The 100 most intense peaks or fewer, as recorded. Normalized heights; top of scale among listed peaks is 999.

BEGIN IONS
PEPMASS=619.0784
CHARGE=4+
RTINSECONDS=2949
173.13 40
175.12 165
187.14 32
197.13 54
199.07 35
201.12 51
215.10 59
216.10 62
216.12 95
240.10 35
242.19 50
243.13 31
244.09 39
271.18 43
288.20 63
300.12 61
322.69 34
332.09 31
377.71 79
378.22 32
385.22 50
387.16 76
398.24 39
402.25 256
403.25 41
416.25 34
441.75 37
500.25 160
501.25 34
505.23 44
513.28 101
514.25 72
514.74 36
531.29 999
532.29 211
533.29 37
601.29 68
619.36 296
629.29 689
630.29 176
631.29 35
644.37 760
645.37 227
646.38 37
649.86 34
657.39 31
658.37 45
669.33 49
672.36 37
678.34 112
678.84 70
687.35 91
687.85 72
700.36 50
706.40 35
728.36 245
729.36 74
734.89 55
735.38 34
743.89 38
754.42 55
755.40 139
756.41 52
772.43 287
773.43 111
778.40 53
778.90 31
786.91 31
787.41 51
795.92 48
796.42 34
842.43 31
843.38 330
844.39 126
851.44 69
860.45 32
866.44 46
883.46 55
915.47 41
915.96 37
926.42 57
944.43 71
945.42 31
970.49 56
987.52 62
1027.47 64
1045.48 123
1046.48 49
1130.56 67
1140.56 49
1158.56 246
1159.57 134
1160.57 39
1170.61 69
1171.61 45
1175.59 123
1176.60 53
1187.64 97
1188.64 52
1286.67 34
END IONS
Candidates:
- DRDLEVDTTLKSLSQQIENIR	0.99
Modifications: none | Calculated monoisotopic mass: 2472.2820 Da | Explained intensity: 86% | Bonds covered: 18 of 20 | Source protein: Collagen alpha-1(I) chain (COL1A1, P02452)
Identified fragments: 531.29 y4, 644.37 y5, 629.29 b5, 843.38 b7, 772.43 y6, 402.25 y3, 1158.56 b10, 728.36 b6, 645.37 y5 iso1, 532.29 y4 iso1, 630.29 b5 iso1, 175.12 y1, 500.25 b4, 755.40 y6-NH3, 1159.57 b10 iso1, 844.39 b7 iso1, 1045.48 b9, 678.34 b12-H2O²⁺, 773.43 y6 iso1, 513.28 y4-H2O, 1187.64 y10, 687.35 b12²⁺, 377.71 y6-H2O²⁺, 387.16 b3, 729.36 b6 iso1, 687.85 b12²⁺ iso1, 944.43 b8, 678.84 b12-H2O²⁺ iso1, 851.44 b15²⁺, 1170.61 y10-NH3, 601.29 a5, 1130.56 a10, 1027.47 b9-H2O, 288.20 y2, 216.10 SQ internal, 987.52 y8, 215.10 VD internal, 926.42 b8-H2O, 970.49 y8-NH3, 754.42 y6-H2O, 883.46 y7-NH3, 734.89 b13-H2O²⁺, 778.40 b14-H2O²⁺, 1188.64 y10 iso1, 756.41 y6-NH3 iso1, 201.12 SL internal, 787.41 b14²⁺, 700.36 a6, 242.19 LK internal, 385.22 y3-NH3, 1140.56 b10-H2O, 1046.48 b9 iso1, 1171.61 y10-NH3 iso1, 658.37 y11²⁺, 271.18 y2-NH3, 403.25 y3 iso1, 915.47 b16²⁺, 173.13 SL-CO internal, 1160.57 b10 iso2, 244.09 EN internal, 743.89 b13²⁺, 533.29 y4 iso2, 915.96 b16²⁺ iso1, 441.75 y7-H2O²⁺, 646.38 y5 iso2, 706.40 y12-NH3²⁺, 631.29 b5 iso2, 1286.67 b11, 501.25 b4 iso1, 322.69 y5²⁺, 649.86 y11-NH3²⁺, 735.38 b13-H2O²⁺ iso1, 378.22 y6-H2O²⁺ iso1, 243.13 LE internal, 842.43 b15-H2O²⁺, 778.90 b14-H2O²⁺ iso1

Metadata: The sample analysed here came from Homo sapiens. Experimental condition: strain: primary adipose-derived stem cells; medium: StemPro E8 serum- and albumin-free medium; time: 24 h preconditioning; method: nanoUPLC C18 reversed phase, Q Exactive Plus, positive mode, label-free. Protease: trypsin. Ion dissociation was performed by HCD.